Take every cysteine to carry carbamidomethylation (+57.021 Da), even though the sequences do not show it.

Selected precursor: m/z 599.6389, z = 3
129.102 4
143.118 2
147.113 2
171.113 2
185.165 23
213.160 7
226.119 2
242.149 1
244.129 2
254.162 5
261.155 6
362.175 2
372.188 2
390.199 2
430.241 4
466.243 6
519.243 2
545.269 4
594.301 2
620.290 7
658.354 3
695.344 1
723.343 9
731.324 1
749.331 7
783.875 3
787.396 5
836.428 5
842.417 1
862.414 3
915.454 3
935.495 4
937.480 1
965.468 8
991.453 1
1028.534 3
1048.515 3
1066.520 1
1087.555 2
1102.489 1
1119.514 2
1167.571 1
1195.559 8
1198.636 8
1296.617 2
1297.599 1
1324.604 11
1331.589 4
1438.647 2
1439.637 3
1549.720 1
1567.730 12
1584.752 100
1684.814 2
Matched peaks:
mz,ion
147.113,y1
261.155,y2
390.199,y3
519.243,y4
620.290,y5
749.331,y6
862.414,y7
991.453,y8
1119.514,y9
1331.589,y11
1584.752,y13
842.417,y14²⁺
213.160,b2
935.495,b8
129.102,y1-H2O
244.129,y2-NH3
372.188,y3-H2O
731.324,y6-H2O
1102.489,y9-NH3
1567.730,y13-NH3
783.875,y13-H2O²⁺
185.165,a2
254.162,int. PR
466.243,int. PRPD
594.301,int. PRPDQ
723.343,int. PRPDQE
Assignment: IVPRPDQELETEENK
How sure: 99%
Molecular formula: C76H125N21O29
Monoisotopic mass: 1795.8952 Da
Precursor error: -0.2 ppm
Share of listed intensity explained: 71%
Cleavages seen: 12 of 14
Source protein: Translation initiation factor IF-2, mitochondrial (LOC113492461, A0A7E5VBP5)
Position in protein: 138-152

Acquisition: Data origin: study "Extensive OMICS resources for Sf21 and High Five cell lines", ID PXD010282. The study covers Spodoptera frugiperda and Trichoplusia ni. Conditions of this sample: strain: High Five; material: cells; extract: tryptic peptides, high pH reversed-phase prefractionated; method: MaxQuant Andromeda peak list, HCD FTMS. Peptides were produced with trypsin as the protease. Where isotope peaks gave a fragment's charge, it was converted to its singly charged m/z.